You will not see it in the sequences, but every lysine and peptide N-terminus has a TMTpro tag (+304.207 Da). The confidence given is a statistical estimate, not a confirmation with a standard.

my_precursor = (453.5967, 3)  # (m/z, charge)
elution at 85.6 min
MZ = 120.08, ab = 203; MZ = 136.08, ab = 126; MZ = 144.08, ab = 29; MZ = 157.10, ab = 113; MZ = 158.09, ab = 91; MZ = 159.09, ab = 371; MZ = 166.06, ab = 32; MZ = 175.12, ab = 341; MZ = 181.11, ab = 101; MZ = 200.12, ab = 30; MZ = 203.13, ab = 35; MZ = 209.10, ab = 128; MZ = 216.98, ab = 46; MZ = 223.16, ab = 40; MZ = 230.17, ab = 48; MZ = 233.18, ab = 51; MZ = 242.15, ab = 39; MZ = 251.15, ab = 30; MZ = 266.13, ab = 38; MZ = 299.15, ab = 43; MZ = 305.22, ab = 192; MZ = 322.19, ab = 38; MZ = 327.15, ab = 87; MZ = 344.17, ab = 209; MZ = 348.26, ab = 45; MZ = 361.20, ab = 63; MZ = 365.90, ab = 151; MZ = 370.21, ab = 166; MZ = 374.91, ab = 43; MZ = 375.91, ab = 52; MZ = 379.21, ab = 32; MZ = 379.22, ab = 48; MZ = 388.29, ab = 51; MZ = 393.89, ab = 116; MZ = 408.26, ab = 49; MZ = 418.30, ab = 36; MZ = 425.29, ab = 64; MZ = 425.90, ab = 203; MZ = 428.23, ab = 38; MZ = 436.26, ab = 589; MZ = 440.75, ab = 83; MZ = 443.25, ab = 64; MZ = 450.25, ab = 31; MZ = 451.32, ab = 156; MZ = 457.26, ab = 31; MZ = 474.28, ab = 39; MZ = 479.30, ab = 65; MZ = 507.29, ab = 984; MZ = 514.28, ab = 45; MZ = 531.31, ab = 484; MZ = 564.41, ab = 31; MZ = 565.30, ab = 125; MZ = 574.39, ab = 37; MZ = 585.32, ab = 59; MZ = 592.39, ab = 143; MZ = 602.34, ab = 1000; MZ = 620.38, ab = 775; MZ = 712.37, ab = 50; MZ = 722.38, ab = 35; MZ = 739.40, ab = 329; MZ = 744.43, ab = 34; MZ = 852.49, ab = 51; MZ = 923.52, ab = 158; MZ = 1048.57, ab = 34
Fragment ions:
175.12 → y1
361.20 → y2
474.28 → y3
531.31 → y4
602.34 → y5
739.40 → y6
370.21 → y6(2+)
852.49 → y7
923.52 → y8
436.26 → b1
507.29 → b2
620.38 → b3
379.22 → b4(2+)
443.25 → b6(2+)
158.09 → y1-NH3
344.17 → y2-NH3
457.26 → y3-NH3
514.28 → y4-NH3
585.32 → y5-NH3
722.38 → y6-NH3
408.26 → a1
479.30 → a2
592.39 → a3
181.11 → int. HA-CO
209.10 → int. HA
223.16 → int. LH-CO
242.15 → int. AGL
251.15 → int. LH
266.13 → int. HAG
322.19 → int. ALH
379.21 → int. LHAG
428.23 → int. AGLW
159.09 → W immonium
305.22 → cleaved tag
Candidate peptides:
1) MALHAGLWR - 99%
Modified residues: only the fixed ones | Calculated mass: 1357.7614 Da | Share of listed intensity explained: 76% | Backbone bonds with an ion: 8 of 8 | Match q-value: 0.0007 | Source protein: Voltage-dependent calcium channel gamma-7 subunit (Cacng7, P62956) | Organism: Mus musculus | Precursor neutral mass: 1357.768 Da | Stretches of unproven order: none

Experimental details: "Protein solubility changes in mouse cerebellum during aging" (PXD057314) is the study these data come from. The sample analysed here came from Mus musculus. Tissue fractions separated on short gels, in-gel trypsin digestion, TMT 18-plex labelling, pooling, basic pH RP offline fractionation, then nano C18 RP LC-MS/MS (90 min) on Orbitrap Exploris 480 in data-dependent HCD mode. Recorded for this sample: run type: fraction series; material: cerebellum; fraction: 30. Enzyme used for proteolysis: trypsin. Acquisition details: instrument Orbitrap Exploris 480, fragmentation HCD.